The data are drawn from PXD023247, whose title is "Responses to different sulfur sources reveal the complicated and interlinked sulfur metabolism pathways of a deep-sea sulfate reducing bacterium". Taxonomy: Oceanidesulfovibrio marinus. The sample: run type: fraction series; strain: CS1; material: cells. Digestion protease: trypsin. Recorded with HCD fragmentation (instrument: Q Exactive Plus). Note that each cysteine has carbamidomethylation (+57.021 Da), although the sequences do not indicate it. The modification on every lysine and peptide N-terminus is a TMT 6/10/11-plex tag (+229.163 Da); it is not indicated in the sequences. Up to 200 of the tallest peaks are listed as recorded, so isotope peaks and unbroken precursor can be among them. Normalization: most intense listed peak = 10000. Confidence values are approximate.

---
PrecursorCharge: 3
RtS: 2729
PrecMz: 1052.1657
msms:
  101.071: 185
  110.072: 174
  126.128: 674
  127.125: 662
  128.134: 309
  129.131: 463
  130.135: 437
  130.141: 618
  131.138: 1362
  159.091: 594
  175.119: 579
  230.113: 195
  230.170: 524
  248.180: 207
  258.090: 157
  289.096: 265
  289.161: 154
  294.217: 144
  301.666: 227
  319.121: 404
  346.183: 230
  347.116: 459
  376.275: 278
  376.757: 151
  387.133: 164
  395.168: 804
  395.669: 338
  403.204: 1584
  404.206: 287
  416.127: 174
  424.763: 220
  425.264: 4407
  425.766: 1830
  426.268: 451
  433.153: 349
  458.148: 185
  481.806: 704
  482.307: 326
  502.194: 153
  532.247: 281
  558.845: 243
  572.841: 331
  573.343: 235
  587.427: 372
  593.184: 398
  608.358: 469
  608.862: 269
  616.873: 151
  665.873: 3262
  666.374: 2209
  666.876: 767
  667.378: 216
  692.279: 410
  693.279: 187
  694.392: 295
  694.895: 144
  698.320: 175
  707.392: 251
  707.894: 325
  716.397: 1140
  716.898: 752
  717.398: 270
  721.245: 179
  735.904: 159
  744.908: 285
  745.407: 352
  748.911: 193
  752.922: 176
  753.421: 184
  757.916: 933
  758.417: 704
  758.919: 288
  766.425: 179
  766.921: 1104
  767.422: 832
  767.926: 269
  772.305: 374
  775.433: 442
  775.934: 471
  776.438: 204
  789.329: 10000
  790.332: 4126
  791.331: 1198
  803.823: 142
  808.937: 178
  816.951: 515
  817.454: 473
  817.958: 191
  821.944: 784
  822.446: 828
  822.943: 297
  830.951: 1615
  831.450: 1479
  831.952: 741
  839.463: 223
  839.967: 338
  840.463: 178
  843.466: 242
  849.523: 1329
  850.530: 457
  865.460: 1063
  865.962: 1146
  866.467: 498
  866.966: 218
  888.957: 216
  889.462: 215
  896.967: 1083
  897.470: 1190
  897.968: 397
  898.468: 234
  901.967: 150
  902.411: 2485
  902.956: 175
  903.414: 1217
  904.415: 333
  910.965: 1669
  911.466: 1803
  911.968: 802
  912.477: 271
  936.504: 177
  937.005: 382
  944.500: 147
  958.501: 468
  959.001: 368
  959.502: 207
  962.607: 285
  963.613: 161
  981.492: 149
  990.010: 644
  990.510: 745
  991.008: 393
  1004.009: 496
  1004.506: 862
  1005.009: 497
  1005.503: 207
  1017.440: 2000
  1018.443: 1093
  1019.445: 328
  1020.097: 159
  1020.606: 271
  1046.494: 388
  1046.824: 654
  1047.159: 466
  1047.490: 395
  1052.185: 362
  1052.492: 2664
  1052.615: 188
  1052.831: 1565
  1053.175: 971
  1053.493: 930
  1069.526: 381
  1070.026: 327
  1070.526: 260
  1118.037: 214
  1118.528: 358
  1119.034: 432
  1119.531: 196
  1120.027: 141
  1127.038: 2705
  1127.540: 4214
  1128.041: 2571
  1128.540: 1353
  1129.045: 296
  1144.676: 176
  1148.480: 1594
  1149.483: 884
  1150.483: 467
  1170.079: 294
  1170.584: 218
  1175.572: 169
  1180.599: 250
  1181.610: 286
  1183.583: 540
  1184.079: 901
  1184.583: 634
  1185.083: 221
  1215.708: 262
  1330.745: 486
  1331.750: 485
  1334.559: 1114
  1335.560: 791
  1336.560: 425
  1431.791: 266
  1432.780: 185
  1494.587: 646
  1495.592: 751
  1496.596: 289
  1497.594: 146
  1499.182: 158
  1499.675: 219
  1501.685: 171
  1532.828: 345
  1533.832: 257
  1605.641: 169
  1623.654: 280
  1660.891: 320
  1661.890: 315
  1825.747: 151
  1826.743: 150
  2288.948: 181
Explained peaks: 789.329 y7 | 425.264 b3^2 | 1127.540 b15^2 M+1 | 790.332 y7 M+1 | 665.873 b8^2 | 1127.038 b15^2 | 1128.041 b15^2 M+2 | 902.411 y8 | 666.374 b8^2 M+1 | 1017.440 y9 | 425.766 b3^2 M+1 | 911.466 b12^2 M+1 | 910.965 b12^2 | 830.951 b11^2 | 1148.480 y10 | 403.204 y4 | 831.450 b11^2 M+1 | 131.138 reporter | 1128.540 b15^2 M+3 | 849.523 b3 | 903.414 y8 M+1 | 791.331 y7 M+2 | 716.397 b9^2 | 1334.559 y11 | 766.921 b10^2 | 1018.443 y9 M+1 | 757.916 b10-H2O^2 | 1184.079 b16^2 M+1 | 1149.483 y10 M+1 | 1004.506 b13^2 M+1 | 767.422 b10^2 M+1 | 822.446 b11-H2O^2 M+1 | 395.168 y7^2 | 911.968 b12^2 M+2 | 1335.560 y11 M+1 | 821.944 b11-H2O^2 | 666.876 b8^2 M+2 | 716.898 b9^2 M+1 | 1495.592 y12 M+1 | 831.952 b11^2 M+2 | 481.806 b4^2 | 758.417 b10-H2O^2 M+1 | 126.128 reporter | 127.125 reporter | 1046.824 parent-NH3^3 M+1 | 1494.587 y12 | 1184.583 b16^2 M+2 | 130.141 reporter | 159.091 Imm-W | 175.119 y1 | 1183.583 b16^2 | 230.170 tag ion | 1005.009 b13^2 M+2 | 1004.009 b13^2 | 1330.745 b8 | 1331.750 b8 M+1 | 608.358 b7^2 | 1150.483 y10 M+2 | 1047.159 parent-NH3^3 M+2 | 129.131 reporter | 347.116 int(CW) | 850.530 b3 M+1 | 426.268 b3^2 M+2 | 130.135 reporter | 1119.034 b15-NH3^2 M+1 | 1336.560 y11 M+2 | 692.279 y6 | 319.121 int(CW-CO) | 593.184 int(CWMD) | 1047.490 parent-NH3^3 M+3 | 1046.494 parent-NH3^3 | 1069.526 b14^2 | 772.305 y7-NH3 | 587.427 b1 | 1118.528 b15-NH3^2 | 433.153 int(WMD) | 1532.828 b10 | 395.669 y7^2 M+1 | 904.415 y8 M+2 | 572.841 b6^2 | 1019.445 y9 M+2 | 1070.026 b14^2 M+1 | 482.307 b4^2 M+1 | 707.894 b9-H2O^2 M+1 | 1660.891 b11 | 1661.890 b11 M+1 | 128.134 reporter | 822.943 b11-H2O^2 M+2 | 1496.596 y12 M+2 | 758.919 b10-H2O^2 M+2 | 404.206 y4 M+1 | 962.607 b4 | 532.247 y5 | 912.477 b12^2 M+3 | 717.398 b9^2 M+2 | 767.926 b10^2 M+2 | 608.862 b7^2 M+1 | 1431.791 b9 | 289.096 int(QC) | 1215.708 b7 | 1070.526 b14^2 M+2 | 1533.832 b10 M+1 | 707.392 b9-H2O^2 | 573.343 b6^2 M+1 | 346.183 y3 | 1185.083 b16^2 M+3 | 667.378 b8^2 M+3 | 1118.037 b15-H2O^2 | 1005.503 b13^2 M+3 | 1119.531 b15-NH3^2 M+2 | 230.113 int(TQ) | 693.279 y6 M+1 | 101.071 Imm-Q | 2288.948 y20-NH3 | 1144.676 b6 | 387.133 int(PCE) | 963.613 b4 M+1 | 258.090 int(PC) | 289.161 y2 | 901.967 b12-H2O^2 | 1497.594 y12 M+3 | 294.217 b1^2 | 1120.027 b15-NH3^2 M+3
Peptide candidates:
  KFDIE[Dehydrated]AADTTQCWMDIPCEGGNR (very likely, 90%)
Molecular formula: C129[13C]8H210N34[15N]2O43S3 | Theoretical neutral mass: 3153.4724 Da | Precursor mass error: +0.9 ppm | Share of listed intensity explained: 78% | Bonds covered: 20 of 22 | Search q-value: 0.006 | From protein: Adenylyl-sulfate reductase subunit beta (aprB, A0A6P1ZM66) | Location: 145-167 | Neutral mass: 3153.475 Da | Order taken from the database: F2-D3, E5-A6